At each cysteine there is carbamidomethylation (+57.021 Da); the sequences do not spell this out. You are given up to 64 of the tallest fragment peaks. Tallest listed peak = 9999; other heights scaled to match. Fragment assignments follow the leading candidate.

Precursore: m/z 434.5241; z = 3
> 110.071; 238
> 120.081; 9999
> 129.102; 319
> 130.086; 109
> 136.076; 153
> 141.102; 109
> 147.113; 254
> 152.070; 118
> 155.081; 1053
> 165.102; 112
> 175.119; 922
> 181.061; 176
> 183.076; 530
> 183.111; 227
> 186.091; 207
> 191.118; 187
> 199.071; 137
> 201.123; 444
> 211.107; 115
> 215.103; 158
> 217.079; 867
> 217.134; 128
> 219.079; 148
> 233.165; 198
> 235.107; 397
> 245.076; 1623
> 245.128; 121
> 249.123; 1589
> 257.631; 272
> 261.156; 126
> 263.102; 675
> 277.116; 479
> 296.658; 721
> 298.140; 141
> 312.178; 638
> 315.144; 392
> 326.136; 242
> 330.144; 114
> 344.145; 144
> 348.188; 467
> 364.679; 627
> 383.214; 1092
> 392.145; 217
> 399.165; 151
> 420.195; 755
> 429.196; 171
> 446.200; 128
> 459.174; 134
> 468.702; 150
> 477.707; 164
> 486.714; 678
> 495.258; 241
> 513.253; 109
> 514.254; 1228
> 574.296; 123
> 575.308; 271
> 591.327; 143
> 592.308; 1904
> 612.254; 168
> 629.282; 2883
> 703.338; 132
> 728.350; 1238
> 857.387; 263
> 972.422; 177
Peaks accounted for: {"175.12": "y1+", "312.18": "y2+", "383.21": "y3+", "514.25": "y4+", "257.63": "y4++", "629.28": "y5+", "315.14": "y5++", "728.35": "y6+", "364.68": "y6++", "857.39": "y7+", "429.20": "y7++", "972.42": "y8+", "486.71": "y8++", "183.08": "b2+", "330.14": "b3+", "612.25": "y5-NH3+", "420.20": "y7-H2O++", "477.71": "y8-H2O++", "155.08": "a2+", "215.10": "VD internal", "217.08": "DE-CO internal", "235.11": "FD-CO internal", "245.08": "DE internal", "263.10": "FD internal", "326.14": "DEV-H2O internal", "344.15": "DEV internal", "392.15": "FDE internal", "459.17": "DEVD internal", "110.07": "imm(H)", "120.08": "imm(F)"}
Best hit: [-18.0106]-EAFDEVDMAHR
Certainty: more likely than not
Observed mass: 1300.550 Da

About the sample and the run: The study covers Homo sapiens and Mus musculus. Sample details: strain: C57BL/6; material: cerebellum; genotype: Sacs knockout; extract: whole tissue lysate (8 M urea); method: Orbitrap Exploris 480. Proteolytic enzyme: trypsin. Fragmented using HCD.